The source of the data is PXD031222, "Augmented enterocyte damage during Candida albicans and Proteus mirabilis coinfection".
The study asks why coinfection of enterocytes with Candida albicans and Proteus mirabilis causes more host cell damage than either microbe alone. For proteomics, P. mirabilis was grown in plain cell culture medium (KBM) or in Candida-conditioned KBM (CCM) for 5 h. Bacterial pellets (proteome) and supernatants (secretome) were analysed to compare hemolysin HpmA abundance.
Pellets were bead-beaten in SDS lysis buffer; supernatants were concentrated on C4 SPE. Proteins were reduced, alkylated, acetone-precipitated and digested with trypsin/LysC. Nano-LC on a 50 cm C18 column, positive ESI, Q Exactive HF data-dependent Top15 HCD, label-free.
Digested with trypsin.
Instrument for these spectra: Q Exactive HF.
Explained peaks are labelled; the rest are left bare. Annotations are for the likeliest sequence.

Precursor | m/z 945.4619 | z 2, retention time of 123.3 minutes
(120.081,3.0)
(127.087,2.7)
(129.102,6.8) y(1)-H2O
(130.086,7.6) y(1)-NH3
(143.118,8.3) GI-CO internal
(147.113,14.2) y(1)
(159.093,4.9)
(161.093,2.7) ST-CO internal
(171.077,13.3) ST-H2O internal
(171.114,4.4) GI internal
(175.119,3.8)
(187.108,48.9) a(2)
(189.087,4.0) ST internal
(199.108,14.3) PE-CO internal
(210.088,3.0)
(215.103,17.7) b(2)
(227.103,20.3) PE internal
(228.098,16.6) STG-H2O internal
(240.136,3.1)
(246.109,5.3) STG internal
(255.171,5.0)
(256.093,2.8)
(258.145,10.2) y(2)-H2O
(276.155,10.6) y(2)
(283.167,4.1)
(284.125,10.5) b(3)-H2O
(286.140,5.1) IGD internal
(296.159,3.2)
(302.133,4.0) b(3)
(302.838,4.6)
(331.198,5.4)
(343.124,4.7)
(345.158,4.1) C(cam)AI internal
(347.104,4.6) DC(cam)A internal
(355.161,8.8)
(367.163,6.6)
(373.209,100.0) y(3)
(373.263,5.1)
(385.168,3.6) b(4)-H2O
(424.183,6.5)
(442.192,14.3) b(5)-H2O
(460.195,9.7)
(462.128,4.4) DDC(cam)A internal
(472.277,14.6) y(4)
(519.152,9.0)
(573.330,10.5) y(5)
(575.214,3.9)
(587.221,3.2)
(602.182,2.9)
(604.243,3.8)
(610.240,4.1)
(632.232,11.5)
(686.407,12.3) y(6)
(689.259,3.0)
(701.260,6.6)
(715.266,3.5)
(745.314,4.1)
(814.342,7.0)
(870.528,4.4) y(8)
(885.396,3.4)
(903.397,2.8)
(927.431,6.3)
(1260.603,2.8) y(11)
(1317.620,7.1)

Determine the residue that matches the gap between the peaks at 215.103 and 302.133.
The two peaks differ by 87.030; this matches serine (S), residue mass 87.032.

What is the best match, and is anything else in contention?
DVSTGIGDDC(cam)AILTVPEK
ID confidence: 99%